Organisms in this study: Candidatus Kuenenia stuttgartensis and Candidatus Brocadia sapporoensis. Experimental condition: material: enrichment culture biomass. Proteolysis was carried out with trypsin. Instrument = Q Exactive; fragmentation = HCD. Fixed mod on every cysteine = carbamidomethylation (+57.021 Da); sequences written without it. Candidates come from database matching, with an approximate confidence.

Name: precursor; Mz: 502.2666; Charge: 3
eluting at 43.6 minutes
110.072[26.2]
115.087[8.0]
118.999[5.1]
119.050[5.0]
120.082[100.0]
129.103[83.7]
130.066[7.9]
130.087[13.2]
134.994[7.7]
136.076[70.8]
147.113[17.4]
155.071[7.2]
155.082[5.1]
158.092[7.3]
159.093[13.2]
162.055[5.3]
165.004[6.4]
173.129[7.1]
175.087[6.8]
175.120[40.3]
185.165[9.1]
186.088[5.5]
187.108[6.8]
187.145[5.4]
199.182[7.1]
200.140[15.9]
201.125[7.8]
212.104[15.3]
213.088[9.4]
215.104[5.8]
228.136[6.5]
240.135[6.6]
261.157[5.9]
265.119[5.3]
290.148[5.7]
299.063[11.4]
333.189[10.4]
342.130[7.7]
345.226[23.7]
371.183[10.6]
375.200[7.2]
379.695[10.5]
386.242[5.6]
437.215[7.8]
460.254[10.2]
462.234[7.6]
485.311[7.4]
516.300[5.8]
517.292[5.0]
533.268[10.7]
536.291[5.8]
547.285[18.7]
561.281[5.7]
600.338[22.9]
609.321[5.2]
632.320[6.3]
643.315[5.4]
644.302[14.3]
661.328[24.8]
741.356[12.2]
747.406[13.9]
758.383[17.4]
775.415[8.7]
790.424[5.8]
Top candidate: KGTVVDFPNSDAVR (0.99)
Modifications: none
Calculated mass: 1503.7682 Da
Matched intensity: 40%
Bond coverage: 9 of 13
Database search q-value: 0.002
Precursor neutral mass: 1503.778 Da
Peptide ends: one end was not made by the enzyme
Peaks accounted for: 120.082 immonium F; 158.092 y1-NH3; 175.120 y1; 345.226 y3; 371.183 y7-NH3^2; 379.695 y7^2; 386.242 b4; 460.254 y4; 485.311 b5; 547.285 y5; 600.338 b6; 643.315 y6-H2O; 644.302 y6-NH3; 661.328 y6; 741.356 y7-NH3; 747.406 b7; 758.383 y7